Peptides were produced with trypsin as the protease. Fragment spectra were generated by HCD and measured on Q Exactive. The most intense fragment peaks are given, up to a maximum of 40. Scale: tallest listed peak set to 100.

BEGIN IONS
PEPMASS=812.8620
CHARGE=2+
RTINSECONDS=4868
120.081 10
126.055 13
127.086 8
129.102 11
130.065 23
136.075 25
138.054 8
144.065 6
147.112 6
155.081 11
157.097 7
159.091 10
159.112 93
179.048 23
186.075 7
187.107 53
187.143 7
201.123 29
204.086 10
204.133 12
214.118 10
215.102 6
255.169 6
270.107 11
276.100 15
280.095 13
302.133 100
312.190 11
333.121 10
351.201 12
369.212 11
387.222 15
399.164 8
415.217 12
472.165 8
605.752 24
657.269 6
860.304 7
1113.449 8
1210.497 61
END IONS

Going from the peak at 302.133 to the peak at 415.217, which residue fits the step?
The residue matching the gap of 113.084 is leucine or isoleucine (L/I), residue mass 113.084.

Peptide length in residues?
It contains 15 residues.

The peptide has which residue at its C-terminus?
K, that is, lysine.

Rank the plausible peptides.
SVDIPGDSDSWDFGK
Certainty: 99%

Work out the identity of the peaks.
302.133: b3
159.112: a2
1210.497: y11
187.107: b2
605.752: y11²⁺
387.222: a4
204.133: y2
415.217: b4
351.201: y3
129.102: y1-H2O
270.107: internal-PGD
155.081: internal-PG
120.081: immonium F
159.091: immonium W
472.165: internal-PGDSD
127.086: internal-PG-CO
1113.449: y10
147.112: y1
215.102: internal-VD

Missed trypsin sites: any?
No, none.

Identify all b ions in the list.
b2, b3 and b4.

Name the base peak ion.
m/z 302.133: b3, the first 3 residues (SVD), charge 1+.